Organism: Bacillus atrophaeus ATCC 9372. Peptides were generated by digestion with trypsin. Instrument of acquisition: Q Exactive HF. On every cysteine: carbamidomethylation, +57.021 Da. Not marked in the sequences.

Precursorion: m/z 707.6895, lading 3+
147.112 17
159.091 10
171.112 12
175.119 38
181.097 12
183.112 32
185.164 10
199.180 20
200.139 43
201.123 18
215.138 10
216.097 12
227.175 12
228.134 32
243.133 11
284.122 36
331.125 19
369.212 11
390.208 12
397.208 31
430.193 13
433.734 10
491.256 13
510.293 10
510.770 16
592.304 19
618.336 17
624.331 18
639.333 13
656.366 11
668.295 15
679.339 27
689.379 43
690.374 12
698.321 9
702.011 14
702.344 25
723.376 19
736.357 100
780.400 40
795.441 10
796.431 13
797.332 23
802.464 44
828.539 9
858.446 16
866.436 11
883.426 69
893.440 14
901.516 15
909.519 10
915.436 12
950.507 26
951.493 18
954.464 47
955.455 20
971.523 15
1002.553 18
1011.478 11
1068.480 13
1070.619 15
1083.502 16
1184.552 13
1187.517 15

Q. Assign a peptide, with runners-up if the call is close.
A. QVPADLIEATEAFGSTTSQR
Conf.: 99%

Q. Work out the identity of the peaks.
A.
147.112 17 [n/a]
159.091 10 [n/a]
171.112 12 [n/a]
175.119 38 [y1]
181.097 12 [n/a]
183.112 32 [n/a]
185.164 10 [n/a]
199.180 20 [n/a]
200.139 43 [a2]
201.123 18 [n/a]
215.138 10 [n/a]
216.097 12 [n/a]
227.175 12 [n/a]
228.134 32 [b2]
243.133 11 [n/a]
284.122 36 [internal-PAD]
331.125 19 [n/a]
369.212 11 [n/a]
390.208 12 [y3]
397.208 31 [internal-PADL]
430.193 13 [n/a]
433.734 10 [n/a]
491.256 13 [y4]
510.293 10 [internal-PADLI]
510.770 16 [n/a]
592.304 19 [y5]
618.336 17 [n/a]
624.331 18 [b6]
639.333 13 [internal-PADLIE]
656.366 11 [n/a]
668.295 15 [n/a]
679.339 27 [y6]
689.379 43 [n/a]
690.374 12 [n/a]
698.321 9 [n/a]
702.011 14 [precursor-NH3³⁺]
702.344 25 [precursor-NH3³⁺ 13C]
723.376 19 [n/a]
736.357 100 [y7]
780.400 40 [n/a]
795.441 10 [n/a]
796.431 13 [n/a]
797.332 23 [n/a]
802.464 44 [n/a]
828.539 9 [n/a]
858.446 16 [n/a]
866.436 11 [n/a]
883.426 69 [y8]
893.440 14 [n/a]
901.516 15 [n/a]
909.519 10 [n/a]
915.436 12 [n/a]
950.507 26 [n/a]
951.493 18 [n/a]
954.464 47 [y9]
955.455 20 [n/a]
971.523 15 [n/a]
1002.553 18 [n/a]
1011.478 11 [n/a]
1068.480 13 [n/a]
1070.619 15 [n/a]
1083.502 16 [y10]
1184.552 13 [y11]
1187.517 15 [n/a]

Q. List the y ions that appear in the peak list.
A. y1, y3, y4, y5, y6, y7, y8, y9, y10 and y11.

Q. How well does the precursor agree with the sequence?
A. Theoretical m/z = 707.6868, thus error = +3.8 ppm.